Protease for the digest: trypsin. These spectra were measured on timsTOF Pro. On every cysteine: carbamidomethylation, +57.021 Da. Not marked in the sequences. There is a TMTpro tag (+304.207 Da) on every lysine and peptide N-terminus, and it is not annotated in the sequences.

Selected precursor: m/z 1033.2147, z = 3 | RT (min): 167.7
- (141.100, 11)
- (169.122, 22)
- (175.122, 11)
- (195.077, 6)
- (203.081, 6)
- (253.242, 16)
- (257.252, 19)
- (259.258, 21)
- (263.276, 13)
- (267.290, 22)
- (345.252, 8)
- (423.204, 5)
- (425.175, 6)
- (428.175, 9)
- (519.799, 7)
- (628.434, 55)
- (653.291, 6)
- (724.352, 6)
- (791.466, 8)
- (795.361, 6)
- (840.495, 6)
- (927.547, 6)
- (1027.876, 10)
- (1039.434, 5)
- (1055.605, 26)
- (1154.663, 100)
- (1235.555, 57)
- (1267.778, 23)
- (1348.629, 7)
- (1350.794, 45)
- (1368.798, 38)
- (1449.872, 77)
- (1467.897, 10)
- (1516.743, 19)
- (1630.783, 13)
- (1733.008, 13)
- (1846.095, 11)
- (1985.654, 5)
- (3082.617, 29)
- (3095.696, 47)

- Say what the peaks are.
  {"y1": 175.122, "y5": 653.291, "y7": 795.361, "y9": 1039.434, "y11": 1235.555, "y12": 1348.629, "y14": 1516.743, "y15": 1630.783, "b3": 628.434, "b6": 927.547, "b7": 1055.605, "b8": 1154.663, "b9": 1267.778, "b10": 1368.798, "b11": 1467.897, "b10-H2O": 1350.794, "b11-H2O": 1449.872, "b14-NH3": 1733.008, "b15-NH3": 1846.095, "internal-PDSQ": 428.175}

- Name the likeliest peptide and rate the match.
  * LPIPDSQVLTVNPALPVEDAAEDYAR [very strong, 99%]

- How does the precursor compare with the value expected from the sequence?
  A theoretical m/z of 1033.2174 puts the error at -2.6 ppm.

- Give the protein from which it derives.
  6-phosphogluconolactonase (Pgls, A0A3L7IEA9), residues 103 to 128 (shared; other genes: 1).

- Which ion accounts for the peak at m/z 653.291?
  The peak at m/z 653.291 is assigned to y5, which represents the last 5 residues (EDYAR), charge 1+.

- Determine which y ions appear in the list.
  y1, y5, y7, y9, y11, y12, y14 and y15.